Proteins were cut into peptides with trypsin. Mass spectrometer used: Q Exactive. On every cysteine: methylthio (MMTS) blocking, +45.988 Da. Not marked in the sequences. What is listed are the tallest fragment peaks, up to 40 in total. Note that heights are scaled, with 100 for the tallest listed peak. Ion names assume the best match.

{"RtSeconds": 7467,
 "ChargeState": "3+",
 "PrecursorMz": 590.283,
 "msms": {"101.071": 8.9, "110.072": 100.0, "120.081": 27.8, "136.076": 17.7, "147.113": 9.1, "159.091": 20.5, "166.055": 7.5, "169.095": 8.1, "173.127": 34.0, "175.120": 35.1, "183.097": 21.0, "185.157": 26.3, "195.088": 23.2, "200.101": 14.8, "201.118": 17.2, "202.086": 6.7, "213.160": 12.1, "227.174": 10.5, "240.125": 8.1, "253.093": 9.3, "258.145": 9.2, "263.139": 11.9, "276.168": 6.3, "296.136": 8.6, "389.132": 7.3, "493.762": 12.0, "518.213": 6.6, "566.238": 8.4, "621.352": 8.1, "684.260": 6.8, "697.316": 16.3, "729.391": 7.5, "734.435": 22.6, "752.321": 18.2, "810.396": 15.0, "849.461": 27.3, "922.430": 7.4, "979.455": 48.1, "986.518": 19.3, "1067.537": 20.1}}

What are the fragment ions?
110.072: immonium H; 120.081: immonium F; 159.091: immonium W; 175.120: y(1); 195.088: b(2); 227.174: LI internal; 253.093: HD internal; 296.136: b(3); 389.132: PACA internal; 493.762: y(7)^2+; 518.213: b(10)^2+; 621.352: y(4); 684.260: b(7); 734.435: y(5); 849.461: y(6); 986.518: y(7)

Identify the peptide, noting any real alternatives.
HGTPACAVHDLIFWR
ID confidence: 0.99
Also possible: nothing close

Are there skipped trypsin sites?
No, none.